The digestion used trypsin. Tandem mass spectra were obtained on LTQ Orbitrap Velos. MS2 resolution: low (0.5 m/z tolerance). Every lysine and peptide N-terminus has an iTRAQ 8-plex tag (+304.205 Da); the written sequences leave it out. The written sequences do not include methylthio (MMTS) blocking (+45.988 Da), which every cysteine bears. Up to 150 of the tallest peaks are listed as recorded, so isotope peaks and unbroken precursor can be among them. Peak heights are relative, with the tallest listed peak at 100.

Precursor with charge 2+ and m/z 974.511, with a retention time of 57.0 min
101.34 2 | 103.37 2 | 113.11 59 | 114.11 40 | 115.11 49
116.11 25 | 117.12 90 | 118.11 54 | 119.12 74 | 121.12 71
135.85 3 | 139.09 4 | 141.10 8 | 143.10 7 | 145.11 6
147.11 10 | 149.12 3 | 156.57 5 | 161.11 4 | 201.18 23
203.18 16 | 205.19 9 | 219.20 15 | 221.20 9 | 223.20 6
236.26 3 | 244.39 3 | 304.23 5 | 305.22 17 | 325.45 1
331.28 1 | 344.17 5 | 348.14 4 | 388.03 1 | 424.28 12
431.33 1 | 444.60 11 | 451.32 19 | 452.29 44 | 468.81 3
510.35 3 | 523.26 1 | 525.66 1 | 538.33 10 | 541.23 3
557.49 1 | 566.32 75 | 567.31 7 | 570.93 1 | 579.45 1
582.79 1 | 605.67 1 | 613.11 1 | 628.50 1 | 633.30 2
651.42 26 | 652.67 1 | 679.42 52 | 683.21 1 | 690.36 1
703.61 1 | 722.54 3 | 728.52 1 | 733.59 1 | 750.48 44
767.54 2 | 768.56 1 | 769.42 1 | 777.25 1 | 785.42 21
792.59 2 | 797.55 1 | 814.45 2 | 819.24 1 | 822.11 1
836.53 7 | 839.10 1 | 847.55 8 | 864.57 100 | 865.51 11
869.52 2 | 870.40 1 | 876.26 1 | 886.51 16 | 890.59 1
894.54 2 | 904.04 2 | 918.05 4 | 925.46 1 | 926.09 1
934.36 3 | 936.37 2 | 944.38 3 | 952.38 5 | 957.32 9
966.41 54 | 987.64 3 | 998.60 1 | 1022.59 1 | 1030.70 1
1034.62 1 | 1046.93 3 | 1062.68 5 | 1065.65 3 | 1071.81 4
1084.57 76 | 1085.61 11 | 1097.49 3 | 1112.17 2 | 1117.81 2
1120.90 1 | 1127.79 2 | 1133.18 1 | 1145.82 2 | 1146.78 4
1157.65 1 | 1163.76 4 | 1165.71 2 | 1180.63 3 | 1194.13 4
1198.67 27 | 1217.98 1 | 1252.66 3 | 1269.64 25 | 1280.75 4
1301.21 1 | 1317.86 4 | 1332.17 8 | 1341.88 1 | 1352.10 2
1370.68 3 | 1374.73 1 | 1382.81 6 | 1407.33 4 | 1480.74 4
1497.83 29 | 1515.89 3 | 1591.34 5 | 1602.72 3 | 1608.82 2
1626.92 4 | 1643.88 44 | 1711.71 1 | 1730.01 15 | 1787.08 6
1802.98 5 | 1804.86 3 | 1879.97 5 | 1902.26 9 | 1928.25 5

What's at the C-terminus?
Residue: lysine (K).

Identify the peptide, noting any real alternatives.
FNIANPTTGCQK
How sure: very strong

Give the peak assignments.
[(424.28, "a1"), (451.32, "y1"), (452.29, "b1"), (538.33, "a2"), (566.32, "b2"), (567.31, "b2 isotope"), (651.42, "a3"), (679.42, "b3"), (722.54, "a4"), (750.48, "b4"), (785.42, "y4"), (836.53, "a5"), (847.55, "b5-NH3"), (864.57, "b5"), (865.51, "b5 isotope"), (869.52, "y5-NH3"), (870.40, "y5-NH3 isotope"), (886.51, "y5"), (966.41, "p-NH3^2+"), (987.64, "y6"), (1062.68, "b7"), (1084.57, "y7"), (1085.61, "y7 isotope"), (1146.78, "b8-NH3"), (1163.76, "b8"), (1180.63, "y8-H2O"), (1198.67, "y8"), (1252.66, "y9-NH3"), (1269.64, "y9"), (1382.81, "y10"), (1480.74, "b11-NH3"), (1497.83, "b11")]